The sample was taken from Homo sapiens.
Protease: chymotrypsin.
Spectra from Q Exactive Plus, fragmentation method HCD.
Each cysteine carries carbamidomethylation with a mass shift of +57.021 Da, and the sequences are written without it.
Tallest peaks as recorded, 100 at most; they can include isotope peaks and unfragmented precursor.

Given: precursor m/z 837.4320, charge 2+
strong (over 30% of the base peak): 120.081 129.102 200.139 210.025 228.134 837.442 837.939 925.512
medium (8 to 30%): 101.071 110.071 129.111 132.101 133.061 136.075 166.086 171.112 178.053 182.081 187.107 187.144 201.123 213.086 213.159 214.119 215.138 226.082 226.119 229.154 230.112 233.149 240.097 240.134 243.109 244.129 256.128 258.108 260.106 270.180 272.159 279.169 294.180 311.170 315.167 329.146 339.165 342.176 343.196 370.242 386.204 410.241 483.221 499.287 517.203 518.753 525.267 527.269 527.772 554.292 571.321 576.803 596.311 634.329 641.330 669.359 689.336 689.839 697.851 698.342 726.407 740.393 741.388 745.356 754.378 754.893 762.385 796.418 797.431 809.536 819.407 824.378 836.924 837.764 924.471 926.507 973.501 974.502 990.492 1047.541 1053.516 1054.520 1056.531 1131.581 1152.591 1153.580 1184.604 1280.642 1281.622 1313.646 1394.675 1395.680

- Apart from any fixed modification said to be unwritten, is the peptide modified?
  None.

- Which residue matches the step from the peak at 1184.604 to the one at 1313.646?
  A residue mass of 129.043, that of glutamate (E), matches the observed gap of 129.042.

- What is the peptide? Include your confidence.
  AKDALNLAQMQEQTL
Conf.: 99%

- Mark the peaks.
  132.101: y1, 233.149: y2, 200.139: b2, 315.167: b3, 386.204: b4, 499.287: b5, 726.407: b7, 925.512: b9, 1056.531: b10, 1184.604: b11, 1313.646: b12, 215.138: y2-H2O, 343.196: y3-H2O, 596.311: b6-NH3, 101.071: imm. Q, 926.507: b9 isotope

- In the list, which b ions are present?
  b2, b3, b4, b5, b7, b9, b10, b11 and b12.